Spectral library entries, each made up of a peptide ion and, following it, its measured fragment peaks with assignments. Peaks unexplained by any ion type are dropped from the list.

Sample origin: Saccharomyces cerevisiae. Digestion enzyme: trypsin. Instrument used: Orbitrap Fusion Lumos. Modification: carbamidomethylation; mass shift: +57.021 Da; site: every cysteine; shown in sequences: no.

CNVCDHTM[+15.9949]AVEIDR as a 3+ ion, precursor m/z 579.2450
175.1189,"53" y1
258.0543,"32" b2-NH3
275.0809,"54" b2
290.1458,"15" y2
346.1546,"11" a3
357.1227,"18" b3-NH3
374.1492,"24" b3
403.2300,"27" y3
532.2728,"79" y4
535.2596,"12" y9-H2O++
544.2642,"31" y9++
553.1976,"10" b9++
573.2428,"11" p-H2O+++
573.5720,"33" p-NH3+++
573.9042,"39" p-NH3+++ isotope
601.7771,"30" y10++
631.3409,"35" y5
649.7935,"34" y11-CH4SO++
672.7871,"20" y11-H2O++
681.7927,"100" y11++
699.3281,"42" y12-CH4SO++
702.3781,"43" y6
722.3227,"27" y12-H2O++
731.3271,"94" y12++
756.3490,"20" y13-CH4SO++
779.3407,"13" y13-H2O++
779.8395,"17" y13-NH3++
785.4154,"34" y7-CH4SO
788.3478,"23" y13++
849.4133,"26" y7
886.4635,"25" y8-CH4SO
950.4593,"10" y8
1202.5509,"11" y10
Conf.: secure

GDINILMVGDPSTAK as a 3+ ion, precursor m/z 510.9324
157.0971,"3" VG internal
173.0556,"4" b2
185.0920,"6" PS internal
200.1392,"10" y2-H2O
203.1211,"7" MV-CO internal
217.1368,"5" LM-CO internal
218.1498,"3" y2
228.1342,"17" IN internal
231.1161,"2" MV internal
245.1317,"3" LM internal
252.1447,"12" y5++
268.1291,"11" b3-H2O
272.1239,"4" VGD internal
286.1396,"7" b3
319.1975,"5" y3
341.2182,"14" INI internal
343.1611,"2" DIN internal
357.1768,"4" PSTA internal
382.1723,"2" b4-H2O
383.1562,"4" b4-NH3
387.7034,"2" y8++
400.1826,"13" b4
403.1645,"3" MVGD internal
406.2296,"6" y4
454.3022,"2" INIL internal
472.2588,"3" NILM internal
485.2719,"12" y5-H2O
496.2403,"11" b5-NH3
503.2824,"100" y5
513.2665,"22" b5
598.3557,"4" a6
609.3239,"7" b6-NH3
618.3093,"10" y6
626.3506,"15" b6
675.3304,"74" y7
729.3964,"3" a7
740.3647,"5" b7-NH3
757.3910,"12" b7
774.3987,"42" y8
905.4388,"28" y9
1018.5228,"8" y10
Conf.: secure

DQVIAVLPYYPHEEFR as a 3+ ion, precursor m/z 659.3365
171.1127,"7" AV internal
175.1189,"5" y1
183.1491,"7" LP-CO internal
185.1283,"10" IA internal
185.1647,"7" VI-CO internal
211.1440,"5" LP internal
213.1597,"5" VI internal
216.0977,"4" a2
226.0821,"6" b2-H2O
227.0661,"11" b2-NH3
233.1284,"9" PY-CO internal
244.0927,"78" b2
261.1233,"17" PY internal
284.1967,"28" VIA internal
322.1873,"6" y2
326.1348,"3" b3-NH3
343.1612,"35" b3
359.1693,"5" y5++
381.2497,"3" AVLP internal
383.2654,"6" VIAV internal
397.2810,"5" IAVL internal
407.6958,"6" y6++
424.1867,"10" PYY internal
451.2299,"2" y3
456.2453,"6" b4
489.2273,"7" y7++
509.2747,"3" b5-H2O
527.2823,"5" b5
537.2706,"2" LPYY internal
570.7585,"2" y8++
580.2727,"3" y4
619.2853,"54" y9++
666.8223,"2" y10-H2O++
675.8273,"15" y10++
717.3303,"3" y5
760.8801,"3" y12++
814.3840,"61" y6
977.4468,"21" y7
1140.5095,"12" y8
1237.5627,"100" y9
1350.6467,"9" y10
Conf.: secure

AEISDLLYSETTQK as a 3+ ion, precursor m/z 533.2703
173.0921,"22" a2
201.0870,"21" b2
201.1233,"5" IS internal
258.1449,"8" y2-NH3
275.1714,"7" y2
298.1398,"6" ISD-H2O internal
314.1711,"13" b3
316.1504,"28" ISD internal
376.2193,"11" y3
429.2344,"13" ISDL internal
477.2670,"28" y4
498.2196,"15" b5-H2O
516.2302,"30" b5
588.2988,"6" y5-H2O
601.3193,"10" a6
606.3096,"24" y5
611.3034,"12" b6-H2O
629.3143,"36" b6
675.3313,"7" y6-H2O
693.3414,"100" y6
742.3983,"11" b7
838.3940,"16" y7-H2O
856.4044,"87" y7
969.4885,"12" y8
Conf.: secure

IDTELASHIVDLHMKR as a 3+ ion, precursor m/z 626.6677
175.1189,"12" y1
201.1233,"19" a2
203.1026,"4" TE-CO internal
225.0982,"6" SH internal
229.1182,"33" b2
231.0975,"12" TE internal
251.1501,"4" HI internal
286.1602,"7" y4++
296.1353,"5" ASH internal
312.1554,"4" b3-H2O
328.1139,"7" DTE-H2O internal
330.1659,"7" b3
338.1823,"4" SHI internal
342.7024,"19" y5++
344.1815,"5" TEL internal
346.1243,"7" DTE internal
409.2195,"5" LASH internal
434.2545,"9" y3
441.1979,"8" b4-H2O
459.2087,"9" b4
506.2921,"4" y8++
550.6312,"13" y14+++
571.3132,"14" y4
574.8215,"18" y9++
618.3373,"26" y10++
620.6644,"12" p-H2O+++
644.8509,"4" y11-H2O++
653.8558,"50" y11++
684.3969,"23" y5
710.3977,"53" y12++
765.9137,"8" y13-H2O++
774.9188,"31" y13++
799.4236,"25" y6
816.4375,"7" y14-H2O++
816.9370,"11" y14-NH3++
825.4428,"90" y14++
849.4089,"4" b8-H2O
867.4196,"6" b8
873.9507,"26" y15-H2O++
882.9559,"100" y15++
898.4917,"46" y7
1011.5754,"26" y8
1148.6335,"12" y9
1194.5978,"9" b11
1235.6656,"12" y10
1306.7025,"8" y11
Conf.: secure